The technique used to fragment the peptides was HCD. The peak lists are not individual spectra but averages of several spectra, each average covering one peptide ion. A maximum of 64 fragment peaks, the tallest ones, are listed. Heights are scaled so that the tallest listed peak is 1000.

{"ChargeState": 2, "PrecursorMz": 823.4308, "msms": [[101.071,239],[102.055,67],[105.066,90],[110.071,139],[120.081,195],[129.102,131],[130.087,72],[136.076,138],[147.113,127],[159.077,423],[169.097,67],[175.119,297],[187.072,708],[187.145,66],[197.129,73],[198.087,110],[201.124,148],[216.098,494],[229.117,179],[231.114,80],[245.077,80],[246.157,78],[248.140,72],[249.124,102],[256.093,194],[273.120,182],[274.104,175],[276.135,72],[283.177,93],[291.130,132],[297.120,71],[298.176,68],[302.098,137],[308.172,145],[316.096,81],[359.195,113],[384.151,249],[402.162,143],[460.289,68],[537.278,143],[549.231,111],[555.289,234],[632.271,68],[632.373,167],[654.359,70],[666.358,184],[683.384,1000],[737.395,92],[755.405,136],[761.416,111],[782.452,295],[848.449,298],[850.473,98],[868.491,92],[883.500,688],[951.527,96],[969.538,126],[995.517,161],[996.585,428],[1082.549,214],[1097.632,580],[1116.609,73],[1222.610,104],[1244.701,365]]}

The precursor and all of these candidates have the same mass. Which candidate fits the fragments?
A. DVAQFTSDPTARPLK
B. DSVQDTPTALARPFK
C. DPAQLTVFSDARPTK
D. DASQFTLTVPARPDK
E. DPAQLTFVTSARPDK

Best fit: D
Matched b and y ions per candidate: 1 for A, 1 for B, 1 for C, 12 for D and 2 for E.

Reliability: near certain
Explained peaks: y6 683.384, b2 187.072, y8 883.500, y10 1097.632, internal SQ 216.098, y9 996.585, a2 159.077, y11 1244.701, y7 782.452, b4-H2O 384.151, imm. Q 101.071, imm. F 120.081, b3-H2O 256.093, y6-NH3 666.358, b3 274.104, internal TV 201.124, b4 402.162, internal PARPD 537.278, y1-H2O 129.102, y1 147.113, y3 359.195, b5 549.231, internal SQ-H2O 198.087, internal FT 249.124, internal FT-H2O 231.114, internal VP 197.129, internal QF 276.135, internal QF-CO 248.140, y1-NH3 130.087, b6-H2O 632.271, internal TVP 298.176, internal PA 169.097